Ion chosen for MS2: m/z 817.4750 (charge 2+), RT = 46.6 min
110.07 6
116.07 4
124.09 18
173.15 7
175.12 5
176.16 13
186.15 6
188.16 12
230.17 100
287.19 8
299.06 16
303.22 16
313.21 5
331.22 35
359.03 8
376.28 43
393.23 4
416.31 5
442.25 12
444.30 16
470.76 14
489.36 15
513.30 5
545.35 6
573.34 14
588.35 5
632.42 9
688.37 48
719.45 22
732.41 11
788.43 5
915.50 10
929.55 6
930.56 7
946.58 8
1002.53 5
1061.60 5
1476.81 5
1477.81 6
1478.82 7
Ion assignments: [(376.28, "y1"), (489.36, "y2"), (632.42, "y3"), (719.45, "y4"), (946.58, "y6"), (1061.60, "y7"), (331.22, "b1"), (444.30, "b2"), (573.34, "b3"), (688.37, "b4"), (915.50, "b6"), (1002.53, "b7"), (929.55, "y6-NH3"), (303.22, "a1"), (416.31, "a2"), (545.35, "a3"), (230.17, "intact tag"), (930.56, "y6-NH3 isotope")]
Candidate sequences: {"[TMT6plex]-TLEDQVSE[Methyl]LK[TMT6plex]": "90%"}
Chemical formula: C66[13C]8H126N14[15N]2O24
Monoisotopic mass: 1632.9340 Da
Precursor mass error: +0.9 ppm
Explained intensity: 67%
Cleavages seen: 8 of 9

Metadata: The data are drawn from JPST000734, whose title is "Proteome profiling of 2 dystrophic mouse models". Source organism: Mus musculus. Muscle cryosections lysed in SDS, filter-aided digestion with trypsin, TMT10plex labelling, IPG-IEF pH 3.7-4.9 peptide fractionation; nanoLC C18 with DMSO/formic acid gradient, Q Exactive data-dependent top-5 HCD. Experimental condition: strain: C57BL/6 background; material: tibialis anterior muscle; health: mixed: healthy and Duchenne muscular dystrophy models; time: 80 weeks of age; multiplexed genotypes: wild type, mdx, mdx52 (3 mice each); fraction: IEF fraction 36. Proteins were digested with trypsin. Measured on Q Exactive (HCD).